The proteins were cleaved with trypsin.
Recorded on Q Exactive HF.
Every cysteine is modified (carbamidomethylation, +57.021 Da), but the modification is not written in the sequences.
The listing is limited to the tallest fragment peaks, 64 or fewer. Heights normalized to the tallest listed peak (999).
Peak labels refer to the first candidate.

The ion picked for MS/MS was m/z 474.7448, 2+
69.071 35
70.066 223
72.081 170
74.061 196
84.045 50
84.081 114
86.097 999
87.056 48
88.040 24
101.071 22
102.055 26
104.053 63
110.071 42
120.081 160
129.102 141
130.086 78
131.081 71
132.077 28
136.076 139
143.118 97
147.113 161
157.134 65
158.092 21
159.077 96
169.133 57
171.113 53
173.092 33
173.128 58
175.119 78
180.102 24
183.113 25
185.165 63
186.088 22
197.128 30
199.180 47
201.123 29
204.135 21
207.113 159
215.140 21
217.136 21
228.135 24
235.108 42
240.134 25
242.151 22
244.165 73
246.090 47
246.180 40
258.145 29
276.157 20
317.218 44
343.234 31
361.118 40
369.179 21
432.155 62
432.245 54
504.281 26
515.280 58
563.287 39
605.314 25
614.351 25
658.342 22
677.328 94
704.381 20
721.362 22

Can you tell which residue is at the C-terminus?
Lysine, K.

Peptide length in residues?
A total of 9 residues.

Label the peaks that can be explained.
ion	m/z
y1	147.113
y2	246.180
y3	317.218
y4	432.245
y5	563.287
y6	677.328
b2	159.077
y1-H2O	129.102
y1-NH3	130.086
b4-NH3	369.179
a1	74.061
a2	131.081
a3	244.165
int. GI-CO	143.118
int. GI	171.113
int. IN	228.135
int. NM	246.090
int. NMD	361.118
int. NMDA	432.155
imm(V)	72.081
imm(K-NH3)	84.081
imm(L/I)	86.097
imm(N)	87.056
imm(D)	88.040
imm(M)	104.053

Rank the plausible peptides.
TGINMDAVK
Confidence: firm, 99%

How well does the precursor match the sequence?
The error is +0.5 ppm relative to the theoretical m/z of 474.7446.

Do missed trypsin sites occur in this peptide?
Zero.

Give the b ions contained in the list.
b2.

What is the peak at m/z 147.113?
The annotation at m/z 147.113 is y1, which stands for the last residue (K), charge 1+.